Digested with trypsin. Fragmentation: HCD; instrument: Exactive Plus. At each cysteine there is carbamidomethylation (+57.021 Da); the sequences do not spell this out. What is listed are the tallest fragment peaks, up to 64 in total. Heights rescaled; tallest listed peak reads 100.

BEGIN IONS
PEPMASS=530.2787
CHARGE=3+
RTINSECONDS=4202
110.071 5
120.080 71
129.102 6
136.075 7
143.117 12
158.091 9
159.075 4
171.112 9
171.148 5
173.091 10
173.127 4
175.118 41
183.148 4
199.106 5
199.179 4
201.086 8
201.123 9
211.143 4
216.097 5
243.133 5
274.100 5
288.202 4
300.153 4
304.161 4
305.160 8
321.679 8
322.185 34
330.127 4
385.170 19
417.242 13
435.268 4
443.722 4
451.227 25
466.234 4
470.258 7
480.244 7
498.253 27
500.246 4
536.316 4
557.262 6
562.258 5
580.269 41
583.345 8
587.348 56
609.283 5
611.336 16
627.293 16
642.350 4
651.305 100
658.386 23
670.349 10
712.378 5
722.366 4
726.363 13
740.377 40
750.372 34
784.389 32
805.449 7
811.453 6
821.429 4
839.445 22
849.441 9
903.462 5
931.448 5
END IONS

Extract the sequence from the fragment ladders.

Precursor record: m/z 530.2787 | charge 3+ | neutral mass 1587.814 Da.

y ions, from the C-terminus, starting at water plus a proton (19.018):
y1 175.118: +156.100 = R
y2 322.185: +147.067 = F
y3 451.227: +129.042 = E
y4 580.269: +129.042 = E
y5 651.305: +71.036 = A
y6 750.372: +99.067 = V
y7 849.441: +99.069 = V
Step from the last y ion to MH+: 739.38 = a gap (residues unknown)

b ions in order from the N-terminus, measured from a proton (1.007):
b2 211.143: +210.136 = a mass that would fit L/I + P
b ion 498.253: +287.110 = a mass that would fit T + W
b ion 611.336: +113.083 = L/I
b ion 740.377: +129.041 = E
b ion 839.445: +99.068 = V

These singly charged ions give only part of the sequence: <210.136><287.110>LEVVAEEFR. Read L as L or I.

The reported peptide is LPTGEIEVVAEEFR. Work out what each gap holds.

210.136: LP, 210.137 by calculation
287.110: TGE, 287.112 by calculation
The peptide's calculated mass is 1587.814 Da.

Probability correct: 0.99
Identified fragments: 120.08 -> imm(F); 143.12 -> internal-VA-CO; 158.09 -> y1-NH3; 159.08 -> internal-TG; 171.11 -> internal-VA; 173.09 -> internal-AE-CO; 175.12 -> y1; 183.15 -> a2; 199.11 -> internal-PT; 201.09 -> internal-AE; 211.14 -> b2; 243.13 -> internal-EI; 300.15 -> internal-GEI; 305.16 -> y2-NH3; 322.19 -> y2; 330.13 -> internal-AEE; 385.17 -> internal-PTGE; 451.23 -> y3; 470.26 -> a5; 480.24 -> b5-H2O; 498.25 -> b5; 562.26 -> y4-H2O; 580.27 -> y4; 583.35 -> a6; 611.34 -> b6; 627.29 -> internal-PTGEIE; 651.31 -> y5; 722.37 -> b7-H2O; 740.38 -> b7; 750.37 -> y6; 811.45 -> a8; 821.43 -> b8-H2O; 839.45 -> b8; 849.44 -> y7